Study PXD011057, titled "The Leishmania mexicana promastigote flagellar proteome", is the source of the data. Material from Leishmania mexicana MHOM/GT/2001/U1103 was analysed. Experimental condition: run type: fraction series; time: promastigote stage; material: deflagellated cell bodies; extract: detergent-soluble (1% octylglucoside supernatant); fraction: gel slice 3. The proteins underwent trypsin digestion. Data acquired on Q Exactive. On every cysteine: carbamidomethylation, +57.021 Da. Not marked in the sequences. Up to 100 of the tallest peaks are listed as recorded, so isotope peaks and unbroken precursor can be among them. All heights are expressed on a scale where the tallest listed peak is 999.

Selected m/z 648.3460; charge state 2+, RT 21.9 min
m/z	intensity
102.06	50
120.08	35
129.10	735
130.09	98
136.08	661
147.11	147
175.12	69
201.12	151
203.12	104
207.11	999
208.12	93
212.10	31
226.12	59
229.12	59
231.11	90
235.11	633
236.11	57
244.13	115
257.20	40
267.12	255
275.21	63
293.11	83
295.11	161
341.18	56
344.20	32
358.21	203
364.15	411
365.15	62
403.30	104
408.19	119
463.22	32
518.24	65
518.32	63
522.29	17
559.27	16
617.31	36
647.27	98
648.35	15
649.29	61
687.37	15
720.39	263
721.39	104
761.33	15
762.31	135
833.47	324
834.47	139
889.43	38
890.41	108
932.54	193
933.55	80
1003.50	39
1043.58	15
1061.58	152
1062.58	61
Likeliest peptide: AYEVLSDDKKK
Probability correct: 99%
Precursor mass error: +0.4 ppm
Share of listed intensity explained: 76%
Cleavages seen: 7 of 10
Protein match: DNAJ domain protein (LMXM_24_0520, E9AWP2)
Protein positions: 93-103
Taxon: Leishmania mexicana
Stretches of unproven order: A1-Y2, S6-D8
Annotation: 207.11 a2, 129.10 y1-18, 136.08 imm Y, 235.11 b2, 364.15 b3, 833.47 y7, 720.39 y6, 932.54 y8, 1061.58 y9, 201.12 int LS, 147.11 y1, 834.47 y7 isotope, 244.13 int DK, 403.30 y3, 721.39 y6 isotope, 130.09 y1-17, 208.12 a2 isotope, 293.11 int YE, 933.55 y8 isotope, 275.21 y2, 365.15 b3 isotope, 1062.58 y9 isotope, 229.12 int EV, 236.11 b2 isotope, 102.06 imm E, 257.20 y2-18, 463.22 b4, 522.29 y9-18^2, 1043.58 y9-18, 648.35 precursor^2